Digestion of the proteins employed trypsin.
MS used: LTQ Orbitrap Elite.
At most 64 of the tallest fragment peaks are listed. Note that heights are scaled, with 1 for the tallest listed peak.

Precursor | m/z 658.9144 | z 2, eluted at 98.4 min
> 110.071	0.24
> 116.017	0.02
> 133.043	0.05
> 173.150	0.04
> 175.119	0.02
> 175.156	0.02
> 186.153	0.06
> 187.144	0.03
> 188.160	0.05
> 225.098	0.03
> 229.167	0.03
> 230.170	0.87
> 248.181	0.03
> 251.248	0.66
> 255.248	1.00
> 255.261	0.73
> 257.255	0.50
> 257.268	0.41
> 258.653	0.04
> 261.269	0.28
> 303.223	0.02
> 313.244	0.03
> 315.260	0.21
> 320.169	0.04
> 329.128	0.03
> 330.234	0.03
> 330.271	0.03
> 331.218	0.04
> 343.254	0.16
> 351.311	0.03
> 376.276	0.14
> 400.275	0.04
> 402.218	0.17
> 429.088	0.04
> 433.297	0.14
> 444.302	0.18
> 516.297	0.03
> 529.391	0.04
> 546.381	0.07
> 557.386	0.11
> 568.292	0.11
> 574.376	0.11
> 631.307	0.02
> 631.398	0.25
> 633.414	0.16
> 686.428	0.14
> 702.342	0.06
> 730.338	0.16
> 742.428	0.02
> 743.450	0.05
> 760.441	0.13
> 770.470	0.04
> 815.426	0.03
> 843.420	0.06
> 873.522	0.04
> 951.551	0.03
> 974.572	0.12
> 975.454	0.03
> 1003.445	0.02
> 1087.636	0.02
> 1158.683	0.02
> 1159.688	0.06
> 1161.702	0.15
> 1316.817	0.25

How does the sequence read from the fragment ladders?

Precursor m/z 658.9144 at 2+ works out to 1315.814 Da neutral mass.

For the y series, read from the C-terminus and start from water plus a proton (19.018):
y1 376.276: +357.258 = K(+229.16)
y3 574.376: +198.100 = a gap that may be P + T (this step gives no order)
y4 631.398: +57.022 = G
y5 760.441: +129.043 = E
y6 873.522: +113.081 = L/I
y7 974.572: +101.050 = T
MH+ exceeds the last y ion by 342.25, corresponding to L/I with the terminal +229.16

b ladder, starting at 1.007 for a proton, read from the N-terminus:
b1 343.254: +342.247 = L/I with the terminal +229.16
b2 444.302: +101.048 = T
b3 557.386: +113.084 = L/I
b4 686.428: +129.042 = E
b5 743.450: +57.022 = G
Between the last b ion and the whole peptide (MH+ - H2O): 555.36 = residues left unassigned

Sequence with mass gaps: [+229.1629]-LTLEG<gap 198.100>K[+229.1629]. L = Leu or Ile.

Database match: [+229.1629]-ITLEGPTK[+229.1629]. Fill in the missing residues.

198.100: PT, 198.100 by calculation
Peptide mass: 1315.812 Da (calculated).

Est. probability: 99%
Peak labels: {"230.170": "tag ion", "315.260": "a1", "343.254": "b1", "376.276": "y1", "444.302": "b2", "529.391": "a3", "557.386": "b3", "574.376": "y3", "631.398": "y4", "686.428": "b4", "742.428": "y5-H2O", "743.450": "b5", "760.441": "y5", "873.522": "y6", "974.572": "y7", "1316.817": "prec"}
Probably mixed in: [+229.1629]-GDPC[+57.0215]ALC[+57.0215]SLHSIGK[+229.1629] (3+, m/z 658.35): b2 402.218, y2 433.297, y3 546.381, y4 633.414, b5 730.338, y5 770.470, b6 843.420